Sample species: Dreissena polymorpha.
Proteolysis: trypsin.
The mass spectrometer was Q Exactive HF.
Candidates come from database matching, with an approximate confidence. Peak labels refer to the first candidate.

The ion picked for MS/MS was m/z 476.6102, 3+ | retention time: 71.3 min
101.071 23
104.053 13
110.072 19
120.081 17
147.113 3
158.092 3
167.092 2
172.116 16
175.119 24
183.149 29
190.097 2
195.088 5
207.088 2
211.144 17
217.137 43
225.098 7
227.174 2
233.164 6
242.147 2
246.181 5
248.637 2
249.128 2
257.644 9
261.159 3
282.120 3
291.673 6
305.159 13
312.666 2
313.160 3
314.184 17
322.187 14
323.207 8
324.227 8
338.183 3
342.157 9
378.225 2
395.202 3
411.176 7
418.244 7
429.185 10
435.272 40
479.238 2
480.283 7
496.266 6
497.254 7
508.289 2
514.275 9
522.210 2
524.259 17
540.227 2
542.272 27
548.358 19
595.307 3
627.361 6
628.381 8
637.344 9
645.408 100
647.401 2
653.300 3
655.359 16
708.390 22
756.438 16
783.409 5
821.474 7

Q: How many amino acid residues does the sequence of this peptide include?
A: 12 amino acid residues.

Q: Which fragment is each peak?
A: 175.119: y1 +R, 322.187: y2 +F, 435.272: y3 +L, 548.358: y4 +I, 645.408: y5 +P, 323.207: y5^2, 342.157: b3 +FGH, 429.185: b4 +S, 542.272: b5 +L, 655.359: b6 +I, 783.409: b7 +Q, 627.361: b11^2, 158.092: y1-NH3, 305.159: y2-NH3, 418.244: y3-NH3, 628.381: y5-NH3, 756.438: y6-NH3, 411.176: b4-H2O, 524.259: b5-H2O, 637.344: b6-H2O, 514.275: a5, 167.092: int GH-CO, 183.149: int PI-CO, 195.088: int GH, 207.088: int HS-H2O, 211.144: int PI, 225.098: int HS, 227.174: int LI, 233.164: int LF-CO, 261.159: int LF, 282.120: int GHS, 324.227: int PIL, 338.183: int HSL, 395.202: int GHSL, 101.071: imm Q, 110.072: imm H, 120.081: imm F

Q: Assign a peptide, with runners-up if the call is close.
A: FGHSLIQPILFR
Posterior probability: 0.99
Probable co-eluting peptide: MILDSFVK (2+), giving 147.113: y1, 246.181: y2, 480.283: y4, 595.307: y5, 708.390: y6, 821.474: y7